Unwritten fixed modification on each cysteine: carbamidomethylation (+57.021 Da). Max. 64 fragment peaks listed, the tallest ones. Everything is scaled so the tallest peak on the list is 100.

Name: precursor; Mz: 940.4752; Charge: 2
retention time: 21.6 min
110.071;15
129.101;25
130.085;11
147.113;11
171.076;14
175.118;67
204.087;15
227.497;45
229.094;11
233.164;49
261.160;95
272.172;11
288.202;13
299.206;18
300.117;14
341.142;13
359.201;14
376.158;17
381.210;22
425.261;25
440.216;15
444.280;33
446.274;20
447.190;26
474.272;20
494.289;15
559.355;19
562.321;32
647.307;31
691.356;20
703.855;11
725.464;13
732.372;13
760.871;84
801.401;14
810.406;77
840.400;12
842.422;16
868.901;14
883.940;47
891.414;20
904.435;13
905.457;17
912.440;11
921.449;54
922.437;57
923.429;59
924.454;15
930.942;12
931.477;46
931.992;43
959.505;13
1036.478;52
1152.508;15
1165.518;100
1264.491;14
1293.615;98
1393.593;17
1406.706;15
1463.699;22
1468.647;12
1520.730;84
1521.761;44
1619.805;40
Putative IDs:
1. LFVGGIKEDTEEHHLR (45%)
2. IFVGGIKEDTEEHHLR (45%)
The sequence fits with Ile and with Leu.
Precursor neutral mass: 1878.936 Da
Peaks accounted for for the first candidate: Imm-H 110.07; y1 175.12; a2 233.16; b2 261.16; y2 288.20; internal GIK 299.21; y3 425.26; a5 446.27; b5 474.27; y4 562.32; y10 2+ 647.31; y5 691.36; y11 2+ 703.86; y12 2+ 732.37; y13 2+ 760.87; y14-H2O 2+ 801.40; y14 2+ 810.41; y15 2+ 883.94; y7-NH3 904.44; y7 921.45; precursor-H2O 2+ 931.48; precursor-NH3 2+ 931.99; b9 959.51; y8 1036.48; y9 1165.52; y10 1293.62; y11 1406.71; y12 1463.70; y13 1520.73; y14 1619.81

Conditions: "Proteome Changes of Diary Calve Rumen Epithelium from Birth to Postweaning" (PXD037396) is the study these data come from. The biological material was derived from Bos taurus. Recorded for this sample: strain: Holstein; material: rumen epithelium. The proteins were cleaved with trypsin. Acquisition details: instrument Q Exactive HF, fragmentation HCD.